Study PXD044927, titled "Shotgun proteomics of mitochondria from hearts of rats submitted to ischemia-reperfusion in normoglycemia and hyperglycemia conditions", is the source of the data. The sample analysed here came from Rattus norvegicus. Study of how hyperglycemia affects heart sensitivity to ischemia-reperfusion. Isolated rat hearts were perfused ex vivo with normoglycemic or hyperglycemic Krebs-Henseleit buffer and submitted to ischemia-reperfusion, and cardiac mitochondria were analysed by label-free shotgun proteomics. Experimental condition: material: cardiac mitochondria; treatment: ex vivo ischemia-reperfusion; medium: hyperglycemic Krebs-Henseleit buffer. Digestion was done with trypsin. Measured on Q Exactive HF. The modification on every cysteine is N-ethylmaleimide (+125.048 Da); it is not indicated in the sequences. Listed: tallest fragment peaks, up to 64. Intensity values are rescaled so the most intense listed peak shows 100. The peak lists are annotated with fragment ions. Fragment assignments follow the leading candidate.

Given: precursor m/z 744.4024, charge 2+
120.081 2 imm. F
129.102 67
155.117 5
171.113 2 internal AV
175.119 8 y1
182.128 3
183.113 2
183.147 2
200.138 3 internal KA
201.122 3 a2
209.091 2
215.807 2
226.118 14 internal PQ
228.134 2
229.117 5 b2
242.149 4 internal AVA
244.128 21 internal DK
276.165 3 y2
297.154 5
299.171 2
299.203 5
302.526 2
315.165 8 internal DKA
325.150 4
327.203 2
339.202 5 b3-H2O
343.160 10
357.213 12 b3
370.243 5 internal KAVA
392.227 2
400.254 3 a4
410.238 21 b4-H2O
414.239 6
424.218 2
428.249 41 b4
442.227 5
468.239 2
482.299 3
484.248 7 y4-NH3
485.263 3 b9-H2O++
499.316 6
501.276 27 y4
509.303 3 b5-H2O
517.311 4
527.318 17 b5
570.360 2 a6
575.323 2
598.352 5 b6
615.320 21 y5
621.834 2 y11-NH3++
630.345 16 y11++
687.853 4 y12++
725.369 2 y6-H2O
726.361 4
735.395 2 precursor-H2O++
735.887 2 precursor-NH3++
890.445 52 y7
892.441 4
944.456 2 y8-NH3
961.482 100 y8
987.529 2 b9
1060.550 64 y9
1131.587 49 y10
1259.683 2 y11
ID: IDKAVAFQNPQTR
Match probability: 99%
Modifications: none
Chemical formula: C65H106N20O20
Error: +0.7 ppm
Intensity explained: 78%
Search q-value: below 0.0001
Observed mass: 1486.790 Da